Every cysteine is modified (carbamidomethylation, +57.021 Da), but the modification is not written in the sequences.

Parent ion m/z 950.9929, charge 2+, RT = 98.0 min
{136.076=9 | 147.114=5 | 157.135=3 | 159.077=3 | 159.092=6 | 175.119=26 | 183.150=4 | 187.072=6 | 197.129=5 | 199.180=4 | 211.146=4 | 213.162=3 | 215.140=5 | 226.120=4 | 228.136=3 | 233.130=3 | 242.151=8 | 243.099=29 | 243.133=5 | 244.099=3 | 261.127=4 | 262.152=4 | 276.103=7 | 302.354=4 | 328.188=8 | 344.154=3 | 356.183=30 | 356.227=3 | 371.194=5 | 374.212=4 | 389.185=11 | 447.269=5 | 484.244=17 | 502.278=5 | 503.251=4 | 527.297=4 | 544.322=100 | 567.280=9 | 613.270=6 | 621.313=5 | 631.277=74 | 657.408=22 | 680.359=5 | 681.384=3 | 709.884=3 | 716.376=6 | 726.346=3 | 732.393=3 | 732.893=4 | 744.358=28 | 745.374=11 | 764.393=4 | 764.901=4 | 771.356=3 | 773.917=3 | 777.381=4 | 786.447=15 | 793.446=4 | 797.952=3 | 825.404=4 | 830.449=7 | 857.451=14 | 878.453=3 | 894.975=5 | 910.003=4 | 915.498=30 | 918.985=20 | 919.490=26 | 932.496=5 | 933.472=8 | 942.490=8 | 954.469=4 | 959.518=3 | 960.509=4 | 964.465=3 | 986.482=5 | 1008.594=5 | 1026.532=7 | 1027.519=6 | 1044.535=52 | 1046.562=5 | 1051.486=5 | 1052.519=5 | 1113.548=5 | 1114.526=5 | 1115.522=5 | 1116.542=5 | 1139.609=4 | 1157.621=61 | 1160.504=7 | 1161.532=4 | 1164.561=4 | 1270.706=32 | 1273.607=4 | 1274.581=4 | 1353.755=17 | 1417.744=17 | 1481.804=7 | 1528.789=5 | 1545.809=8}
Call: (+42.01)-AELQM(+15.99)LLEEEIPSGKR (99%)
Elemental formula: C81H137N21O29S | Calculated mass: 1899.9612 Da | Intensity explained: 71% | Backbone bonds with an ion: 12 of 15 | Protein: Abl interactor 1 (ABI1, Q8IZP0) | Taxon: Homo sapiens | Measured neutral mass: 1899.971 Da
Fragment annotation: 175.119: y1+ | 183.150: IP-CO internal | 211.146: IP internal | 215.140: EL-CO internal | 242.151: LQ internal | 243.099: b2+ | 243.133: EL internal | 261.127: M(+15.99)L internal | 276.103: QM(+15.99) internal | 328.188: a3+ | 356.183: b3+ | 371.194: ELQ internal | 374.212: M(+15.99)LL internal | 389.185: LQM(+15.99) internal | 447.269: y4+ | 484.244: b4+ | 503.251: M(+15.99)LLE internal | 527.297: y5-NH3+ | 544.322: y5+ | 567.280: b5-CH4SO+ | 613.270: b5-H2O+ | 631.277: b5+ | 657.408: y6+ | 680.359: b6-CH4SO+ | 726.346: b6-H2O+ | 744.358: b6+ | 764.393: y13-H2O++ | 764.901: y13-NH3++ | 786.447: y7+ | 793.446: b7-CH4SO+ | 857.451: b7+ | 915.498: y8+ | 942.490: p-NH3++ | 986.482: b8+ | 1026.532: y9-H2O+ | 1027.519: y9-NH3+ | 1044.535: y9+ | 1115.522: b9+ | 1139.609: y10-H2O+ | 1157.621: y10+ | 1270.706: y11+ | 1417.744: y12+ | 1481.804: y13-CH4SO+ | 1528.789: y13-NH3+ | 1545.809: y13+

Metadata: Taxonomy: Homo sapiens. The proteins underwent trypsin digestion. MS instrument: Orbitrap Fusion | fragmentation: HCD.